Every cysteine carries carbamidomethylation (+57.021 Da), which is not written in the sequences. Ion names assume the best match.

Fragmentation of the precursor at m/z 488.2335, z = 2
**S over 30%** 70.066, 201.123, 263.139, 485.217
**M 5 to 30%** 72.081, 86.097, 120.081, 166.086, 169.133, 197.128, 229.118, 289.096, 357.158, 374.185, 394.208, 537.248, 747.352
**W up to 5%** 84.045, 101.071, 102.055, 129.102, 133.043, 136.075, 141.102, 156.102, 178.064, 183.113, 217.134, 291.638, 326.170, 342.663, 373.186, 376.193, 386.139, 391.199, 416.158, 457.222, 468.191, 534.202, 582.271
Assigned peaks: y1 (166.086) | y2 (263.139) | y3 (391.199) | y6 (747.352) | b2 (229.118) | b3 (326.170) | y3-18 (373.186) | y4-17 (534.202) | a2 (201.123) | int(PV-28) (169.133) | int(PV) (197.128) | int(CQ) (289.096) | int(PVC) (357.158) | int(PVCQ) (485.217) | int(PVCQP) (582.271) | P immonium (70.066) | V immonium (72.081) | Q-17 immonium (84.045) | L/I immonium (86.097) | Q immonium (101.071) | F immonium (120.081) | C(cam) immonium (133.043)
Best match: DIPVCQPF
Certainty: high
Chemical formula: C44H66N10O13S
Mass error: -0.7 ppm
Matched intensity: 81%
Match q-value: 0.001
Peptide ends: one end was not made by the enzyme

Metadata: The sample comes from Arabidopsis thaliana. Roots labeled with 150 µM biotin for 1 h; streptavidin bead enrichment of biotinylated proteins, SDS-PAGE in-gel trypsin digest, C18 StageTip cleanup; nanoLC-MS/MS on Q Exactive HF, DDA top10 HCD. Recorded for this sample: strain: Col-0; material: root; treatment: biotin 150 µM, 1 h; extract: streptavidin pull-down of biotinylated proteins. Digest: trypsin. MS/MS acquired on Q Exactive HF. Note that fragments of known charge are reported as if singly charged.